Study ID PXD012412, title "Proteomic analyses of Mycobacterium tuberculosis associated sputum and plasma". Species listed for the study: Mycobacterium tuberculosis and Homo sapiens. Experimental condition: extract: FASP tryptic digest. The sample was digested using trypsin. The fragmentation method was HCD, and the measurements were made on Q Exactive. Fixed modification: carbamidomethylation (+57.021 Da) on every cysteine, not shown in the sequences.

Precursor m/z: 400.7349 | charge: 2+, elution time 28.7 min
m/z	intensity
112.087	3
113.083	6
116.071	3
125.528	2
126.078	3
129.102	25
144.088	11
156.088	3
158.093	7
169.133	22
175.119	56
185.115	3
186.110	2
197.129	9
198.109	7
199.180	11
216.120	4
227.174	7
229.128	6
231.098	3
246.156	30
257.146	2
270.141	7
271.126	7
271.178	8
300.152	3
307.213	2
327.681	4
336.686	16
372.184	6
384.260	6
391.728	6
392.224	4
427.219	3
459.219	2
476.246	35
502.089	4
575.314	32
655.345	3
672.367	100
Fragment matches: 672.367 [y6]; 175.119 [y1]; 476.246 [y4]; 575.314 [y5]; 246.156 [y2]; 169.133 [internal PV-CO]; 336.686 [y6 2+]; 197.129 [internal PV]; 158.093 [y1-NH3]; 391.728 [p-H2O 2+]; 229.128 [y2-NH3]; 327.681 [y6-H2O 2+]; 392.224 [p-NH3 2+]; 231.098 [internal TE]; 655.345 [y6-NH3]; 112.087 [R-NH3 immonium]; 427.219 [internal PVTE]; 459.219 [y4-NH3]; 307.213 [b3-H2O]
Candidate peptides: {"KPVTEAR": 0.99}
Modified residues: none | Theoretical neutral mass: 799.4552 Da | Precursor error: +0.1 ppm | Intensity explained: 73% | Bond coverage: 5 of 6 | Protein match: Lactotransferrin (LTF, P02788) | Precursor neutral mass: 799.455 Da